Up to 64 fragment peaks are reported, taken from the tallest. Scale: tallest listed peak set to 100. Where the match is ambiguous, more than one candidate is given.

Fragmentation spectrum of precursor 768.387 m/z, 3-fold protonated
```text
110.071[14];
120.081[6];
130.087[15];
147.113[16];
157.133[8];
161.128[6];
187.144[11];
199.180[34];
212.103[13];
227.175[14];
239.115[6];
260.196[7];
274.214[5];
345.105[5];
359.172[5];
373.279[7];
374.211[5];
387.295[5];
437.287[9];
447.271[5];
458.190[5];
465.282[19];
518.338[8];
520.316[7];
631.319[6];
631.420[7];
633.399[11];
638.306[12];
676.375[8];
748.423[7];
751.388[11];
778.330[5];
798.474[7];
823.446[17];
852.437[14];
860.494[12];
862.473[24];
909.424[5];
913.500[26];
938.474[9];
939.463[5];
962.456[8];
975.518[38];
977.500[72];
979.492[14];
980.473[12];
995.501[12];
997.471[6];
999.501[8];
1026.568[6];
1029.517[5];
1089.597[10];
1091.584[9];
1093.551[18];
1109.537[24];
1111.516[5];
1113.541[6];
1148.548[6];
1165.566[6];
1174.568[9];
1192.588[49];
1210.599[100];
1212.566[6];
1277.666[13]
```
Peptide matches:
#1 AIAQHPNM[Oxidation]TLPNFTLWNYR 0.90
Explained intensity: 32%
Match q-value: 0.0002
Order taken from the database: A1-T9, W16-R19
Ions assigned:
y4	638.31
y5 +L	751.39
y6 +T	852.44
y7 +F	999.50
y8 +N	1113.54
y9 +P	1210.60
b9	980.47
b10 +L	1093.55
y9-H2O	1192.59
b9-H2O	962.46
a2	157.13
int PNF	359.17
immonium H	110.07
immonium F	120.08

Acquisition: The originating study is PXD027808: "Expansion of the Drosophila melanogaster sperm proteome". Origin (species): Drosophila melanogaster. The sample: strain: w1118; material: sperm from seminal vesicles; time: 7 days old; medium: cornmeal medium. Proteolytic enzyme: trypsin. Analysis was carried out on Q Exactive.